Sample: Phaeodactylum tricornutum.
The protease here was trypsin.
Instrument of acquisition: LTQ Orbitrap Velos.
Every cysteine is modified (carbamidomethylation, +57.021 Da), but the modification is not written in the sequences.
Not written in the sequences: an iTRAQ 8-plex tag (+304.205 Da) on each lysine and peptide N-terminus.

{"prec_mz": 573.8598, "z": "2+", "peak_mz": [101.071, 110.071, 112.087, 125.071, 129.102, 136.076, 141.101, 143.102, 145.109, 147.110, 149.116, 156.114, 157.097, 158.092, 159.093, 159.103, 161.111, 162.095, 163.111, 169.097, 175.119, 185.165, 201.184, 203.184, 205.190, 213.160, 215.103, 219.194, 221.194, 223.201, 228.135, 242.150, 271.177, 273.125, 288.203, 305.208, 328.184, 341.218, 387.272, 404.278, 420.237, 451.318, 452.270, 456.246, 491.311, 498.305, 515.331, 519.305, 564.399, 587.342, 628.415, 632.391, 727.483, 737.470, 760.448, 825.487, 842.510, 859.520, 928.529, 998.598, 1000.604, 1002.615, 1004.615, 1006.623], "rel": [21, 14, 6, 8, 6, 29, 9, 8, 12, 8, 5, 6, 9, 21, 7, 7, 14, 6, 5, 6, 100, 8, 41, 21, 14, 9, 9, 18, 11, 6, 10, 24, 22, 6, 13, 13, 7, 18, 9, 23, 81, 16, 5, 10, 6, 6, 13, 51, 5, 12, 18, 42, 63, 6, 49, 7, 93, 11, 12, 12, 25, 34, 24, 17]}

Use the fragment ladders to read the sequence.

The precursor ion (m/z 573.8598, charge 2+) has a neutral mass of 1145.705 Da.

y ladder (C-terminus first), start = water + proton (19.018):
y1 175.119: +156.101 = R
y2 288.203: +113.084 = L/I
y3 387.272: +99.069 = V
y4 515.331: +128.059 = Q
y5 628.415: +113.084 = L/I
y6 727.483: +99.068 = V
From the final y ion to the whole peptide (MH+): 419.23 = D with the terminal +304.21

b ladder, starting at 1.007 for a proton, read from the N-terminus:
b1 420.237: +419.230 = D with the terminal +304.21
b2 519.305: +99.068 = V
b3 632.391: +113.086 = L/I
b4 760.448: +128.057 = Q
b5 859.520: +99.072 = V
Step from the last b ion to MH+ less water: 269.18 = a mass that would fit L/I + R

The spectrum is assigned to DVLQVLR, calculated mass 1145.708 Da. These steps cannot tell L from I.

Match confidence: 0.99
Ion assignments:
| m/z | ion |
|---|---|
| 175.119 | y1 |
| 420.237 | b1 |
| 727.483 | y6 |
| 519.305 | b2 |
| 760.448 | b4 |
| 632.391 | b3 |
| 242.150 | internal LQ |
| 271.177 | y2-NH3 |
| 101.071 | imm. Q |
| 158.092 | y1-NH3 |
| 341.218 | internal VLQ |
| 628.415 | y5 |
| 515.331 | y4 |
| 288.203 | y2 |
| 859.520 | b5 |
| 228.135 | internal QV |
| 387.272 | y3 |
| 213.160 | internal VL |
| 185.165 | internal VL-CO |
| 112.087 | imm. R-NH3 |
| 491.311 | a2 |
| 498.305 | y4-NH3 |